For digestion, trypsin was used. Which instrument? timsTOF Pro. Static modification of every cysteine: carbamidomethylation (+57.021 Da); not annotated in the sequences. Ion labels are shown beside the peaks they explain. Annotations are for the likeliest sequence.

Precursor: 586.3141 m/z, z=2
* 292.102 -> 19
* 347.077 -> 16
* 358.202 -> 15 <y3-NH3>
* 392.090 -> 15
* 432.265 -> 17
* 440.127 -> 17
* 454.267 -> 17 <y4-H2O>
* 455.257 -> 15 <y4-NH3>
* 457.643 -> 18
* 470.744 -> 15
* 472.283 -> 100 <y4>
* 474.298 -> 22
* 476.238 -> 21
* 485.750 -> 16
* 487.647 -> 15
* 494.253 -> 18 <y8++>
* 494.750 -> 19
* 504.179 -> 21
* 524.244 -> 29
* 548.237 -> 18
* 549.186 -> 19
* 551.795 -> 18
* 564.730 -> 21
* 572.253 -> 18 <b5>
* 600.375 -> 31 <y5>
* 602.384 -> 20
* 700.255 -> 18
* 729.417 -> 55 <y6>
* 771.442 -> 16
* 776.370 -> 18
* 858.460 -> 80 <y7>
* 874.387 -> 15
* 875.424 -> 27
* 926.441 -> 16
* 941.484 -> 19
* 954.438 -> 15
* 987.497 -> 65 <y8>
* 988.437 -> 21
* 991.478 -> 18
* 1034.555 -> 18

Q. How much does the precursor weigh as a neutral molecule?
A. By the relation M = (m/z − 1.00728) × 2, M is 1170.614 Da.

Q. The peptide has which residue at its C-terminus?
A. Arginine, symbol R.

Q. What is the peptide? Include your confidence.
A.
- ALEEEKPSLR	99%

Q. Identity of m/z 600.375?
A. Identity of m/z 600.375: y5 - the last 5 residues (KPSLR), charge 1+.

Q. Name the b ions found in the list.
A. b5.

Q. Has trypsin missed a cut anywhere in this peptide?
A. None.